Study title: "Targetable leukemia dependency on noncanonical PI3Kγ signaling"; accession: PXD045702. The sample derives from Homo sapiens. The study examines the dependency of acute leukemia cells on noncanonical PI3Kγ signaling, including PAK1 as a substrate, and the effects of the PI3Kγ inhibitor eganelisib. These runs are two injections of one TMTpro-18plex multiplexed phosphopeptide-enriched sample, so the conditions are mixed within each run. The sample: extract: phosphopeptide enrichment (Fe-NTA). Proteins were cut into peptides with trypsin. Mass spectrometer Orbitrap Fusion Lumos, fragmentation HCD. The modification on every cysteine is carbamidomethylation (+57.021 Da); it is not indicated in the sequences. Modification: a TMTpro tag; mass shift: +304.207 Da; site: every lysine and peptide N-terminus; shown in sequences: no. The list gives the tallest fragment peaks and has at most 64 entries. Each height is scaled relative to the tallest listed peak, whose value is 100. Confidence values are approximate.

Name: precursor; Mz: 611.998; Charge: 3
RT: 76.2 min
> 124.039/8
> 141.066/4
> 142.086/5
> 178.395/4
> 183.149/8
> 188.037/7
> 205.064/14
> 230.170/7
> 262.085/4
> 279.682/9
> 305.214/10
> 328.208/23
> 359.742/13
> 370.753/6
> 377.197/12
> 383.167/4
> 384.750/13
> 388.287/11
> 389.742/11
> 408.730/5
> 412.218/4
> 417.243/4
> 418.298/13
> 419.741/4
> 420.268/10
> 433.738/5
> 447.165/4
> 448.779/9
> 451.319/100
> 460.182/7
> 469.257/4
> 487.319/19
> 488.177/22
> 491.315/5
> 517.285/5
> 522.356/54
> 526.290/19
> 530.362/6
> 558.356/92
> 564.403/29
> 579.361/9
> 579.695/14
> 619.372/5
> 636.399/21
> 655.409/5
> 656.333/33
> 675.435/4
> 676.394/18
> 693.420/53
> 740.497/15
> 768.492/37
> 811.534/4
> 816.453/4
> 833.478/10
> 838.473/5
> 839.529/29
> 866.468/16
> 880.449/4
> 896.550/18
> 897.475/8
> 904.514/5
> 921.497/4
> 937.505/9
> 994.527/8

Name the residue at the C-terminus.
Residue: lysine (K).

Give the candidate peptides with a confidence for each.
#1 LS[Phospho]APLAGM[Oxidation]GNAK	0.99

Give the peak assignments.
int GM[Oxidation] (205.064) | int GM[Oxidation]G (262.085) | whole tag (305.214) | y5-NH3++ (412.218) | b1+ (418.298) | y1+ (451.319) | b2-H3PO4+ (487.319) | y2+ (522.356) | b3-H3PO4+ (558.356) | y3-NH3+ (619.372) | y3+ (636.399) | b4-H3PO4+ (655.409) | b3+ (656.333) | y4-NH3+ (676.394) | y4+ (693.420) | b5-H3PO4+ (768.492) | y6-CH4SO+ (833.478) | a5+ (838.473) | b6-H3PO4+ (839.529) | b5+ (866.468) | y6-NH3+ (880.449) | b7-H3PO4+ (896.550) | y6+ (897.475) | y7-CH4SO+ (904.514) | b6+ (937.505) | b7+ (994.527)

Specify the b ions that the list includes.
b1, b3, b5, b6 and b7.

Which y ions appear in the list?
y1, y2, y3, y4 and y6.

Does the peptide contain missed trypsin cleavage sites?
None present.

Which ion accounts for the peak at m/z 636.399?
The peak at m/z 636.399 comes from y3+, that is, the last 3 residues (NAK), charge 1+.